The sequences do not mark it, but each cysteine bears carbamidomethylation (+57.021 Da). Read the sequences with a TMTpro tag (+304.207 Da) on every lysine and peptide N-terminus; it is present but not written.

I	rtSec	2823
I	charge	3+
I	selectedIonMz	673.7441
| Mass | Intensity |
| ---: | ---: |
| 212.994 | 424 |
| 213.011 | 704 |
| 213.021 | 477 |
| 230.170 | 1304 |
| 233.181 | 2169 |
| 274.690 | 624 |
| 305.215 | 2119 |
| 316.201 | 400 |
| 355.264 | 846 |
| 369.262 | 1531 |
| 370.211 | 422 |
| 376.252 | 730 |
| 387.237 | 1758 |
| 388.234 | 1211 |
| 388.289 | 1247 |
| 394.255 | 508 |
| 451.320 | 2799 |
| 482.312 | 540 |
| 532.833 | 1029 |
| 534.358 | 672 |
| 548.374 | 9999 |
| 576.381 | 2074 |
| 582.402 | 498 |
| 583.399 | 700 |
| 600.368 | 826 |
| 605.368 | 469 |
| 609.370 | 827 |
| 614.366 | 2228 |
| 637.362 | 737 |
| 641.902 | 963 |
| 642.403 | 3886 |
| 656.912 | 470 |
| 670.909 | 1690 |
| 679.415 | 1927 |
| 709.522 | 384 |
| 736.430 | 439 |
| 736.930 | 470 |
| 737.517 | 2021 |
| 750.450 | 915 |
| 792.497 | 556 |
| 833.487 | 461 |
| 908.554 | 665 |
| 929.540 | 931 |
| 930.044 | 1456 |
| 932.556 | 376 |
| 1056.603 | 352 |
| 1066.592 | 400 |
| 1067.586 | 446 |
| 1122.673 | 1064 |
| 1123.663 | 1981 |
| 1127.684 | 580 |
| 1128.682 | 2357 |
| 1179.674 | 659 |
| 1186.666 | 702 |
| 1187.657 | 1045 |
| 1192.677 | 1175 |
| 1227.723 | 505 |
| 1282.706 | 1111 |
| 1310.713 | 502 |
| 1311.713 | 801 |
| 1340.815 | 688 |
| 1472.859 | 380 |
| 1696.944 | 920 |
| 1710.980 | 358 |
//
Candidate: KPETYLMPK
Probability: 99%
Modified residues: only the fixed ones
Elemental formula: C75[13C]21H158N14[15N]6O23S
Calculated mass: 2018.2056 Da
Bonds covered: 7 of 8
Explained peaks: {"y2^2": 274.690, "whole tag": 305.215, "b1^2": 369.262, "y1": 451.320, "b3^2": 482.312, "b4^2": 532.833, "y2": 548.374, "b5^2": 614.366, "b6^2": 670.909, "y3": 679.415, "a1": 709.522, "b7^2": 736.430, "b7^2 iso1": 736.930, "b1": 737.517, "y4": 792.497, "y6": 1056.603, "b5": 1227.723, "y8": 1282.706, "b6": 1340.815}

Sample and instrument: Material from Homo sapiens was analysed. Digestion was done with trypsin. Spectra were recorded on Q Exactive HF using HCD fragmentation.